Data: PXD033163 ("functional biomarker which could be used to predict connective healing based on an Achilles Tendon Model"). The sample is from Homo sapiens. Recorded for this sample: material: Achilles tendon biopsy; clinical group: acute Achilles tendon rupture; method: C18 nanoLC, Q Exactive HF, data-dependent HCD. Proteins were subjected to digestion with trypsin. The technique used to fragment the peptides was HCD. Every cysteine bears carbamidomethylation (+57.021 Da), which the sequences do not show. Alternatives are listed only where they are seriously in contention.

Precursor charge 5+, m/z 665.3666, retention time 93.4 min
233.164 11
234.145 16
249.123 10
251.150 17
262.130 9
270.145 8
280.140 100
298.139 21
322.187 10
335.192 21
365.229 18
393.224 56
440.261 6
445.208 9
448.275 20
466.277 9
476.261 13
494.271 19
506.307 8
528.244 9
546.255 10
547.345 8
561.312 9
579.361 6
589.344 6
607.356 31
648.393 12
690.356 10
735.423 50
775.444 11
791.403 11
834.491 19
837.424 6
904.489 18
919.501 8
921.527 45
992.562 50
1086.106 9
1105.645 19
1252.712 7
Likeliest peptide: TLAAHLPAEFTPAVHASLDKFLASVSTVLTSK (99%)
Elemental formula: C152H244N38O45 | Monoisotopic mass: 3321.7973 Da | Precursor mass error: -0.2 ppm | Explained intensity: 85% | Bond coverage: 16 of 31 | Organism: Homo sapiens | Precursor neutral mass: 3321.797 Da | Peptide ends: one end was not made by the enzyme | Order not shown by the fragments: T1-H5, P7-A8, F10-T11, P12-K20, S31-K32
Peak labels: y2 at 234.145, internal FT at 249.123, internal HL at 251.150, internal TPA at 270.145, internal AAH at 280.140, internal PAE at 298.139, internal AHL at 322.187, y3 at 335.192, internal LAAH at 393.224, internal PAEF at 445.208, y4 at 448.275, a5 at 466.277, b5-H2O at 476.261, b5 at 494.271, internal PAEFT at 546.255, y5 at 547.345, a6 at 579.361, b6-H2O at 589.344, b6 at 607.356, y6 at 648.393, y7 at 735.423, b8 at 775.444, y8 at 834.491, b9 at 904.489, y9 at 921.527, y10 at 992.562, y21++ at 1086.106, y11 at 1105.645, y12 at 1252.712